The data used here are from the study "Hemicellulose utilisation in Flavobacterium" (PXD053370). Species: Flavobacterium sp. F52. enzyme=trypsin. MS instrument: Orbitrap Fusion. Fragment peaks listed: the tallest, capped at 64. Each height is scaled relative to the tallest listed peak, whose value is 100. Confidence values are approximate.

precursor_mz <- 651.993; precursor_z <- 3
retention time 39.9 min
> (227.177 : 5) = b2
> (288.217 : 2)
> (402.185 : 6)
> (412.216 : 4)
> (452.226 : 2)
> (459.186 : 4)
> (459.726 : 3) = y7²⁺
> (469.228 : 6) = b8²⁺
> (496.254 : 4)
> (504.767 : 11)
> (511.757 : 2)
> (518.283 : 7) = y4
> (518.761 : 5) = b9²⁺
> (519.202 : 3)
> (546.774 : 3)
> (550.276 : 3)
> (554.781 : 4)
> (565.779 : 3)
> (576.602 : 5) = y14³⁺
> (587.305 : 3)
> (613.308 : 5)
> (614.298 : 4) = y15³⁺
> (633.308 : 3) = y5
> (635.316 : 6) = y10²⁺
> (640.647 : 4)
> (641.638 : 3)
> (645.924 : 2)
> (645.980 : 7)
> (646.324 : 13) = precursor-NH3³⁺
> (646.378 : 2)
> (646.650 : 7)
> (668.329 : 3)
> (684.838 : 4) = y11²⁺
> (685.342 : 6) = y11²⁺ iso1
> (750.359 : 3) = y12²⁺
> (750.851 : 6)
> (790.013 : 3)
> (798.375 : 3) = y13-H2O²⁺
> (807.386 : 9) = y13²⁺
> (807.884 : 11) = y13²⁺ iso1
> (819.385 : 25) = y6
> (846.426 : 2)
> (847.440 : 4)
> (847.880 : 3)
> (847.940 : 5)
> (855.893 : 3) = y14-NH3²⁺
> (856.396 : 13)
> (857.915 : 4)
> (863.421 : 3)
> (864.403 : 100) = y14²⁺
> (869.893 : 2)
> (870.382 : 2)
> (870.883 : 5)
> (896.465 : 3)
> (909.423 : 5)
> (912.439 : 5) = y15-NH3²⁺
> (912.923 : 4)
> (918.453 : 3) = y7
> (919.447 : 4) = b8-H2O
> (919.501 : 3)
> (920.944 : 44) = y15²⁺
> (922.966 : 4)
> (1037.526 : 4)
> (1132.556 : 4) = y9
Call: LLNNMVHDVVWDEIEK
Reliability: 99%
Chemical formula: C87H136N22O27S; Cleavages seen: 12 of 15; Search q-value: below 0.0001; Precursor neutral mass: 1952.957 Da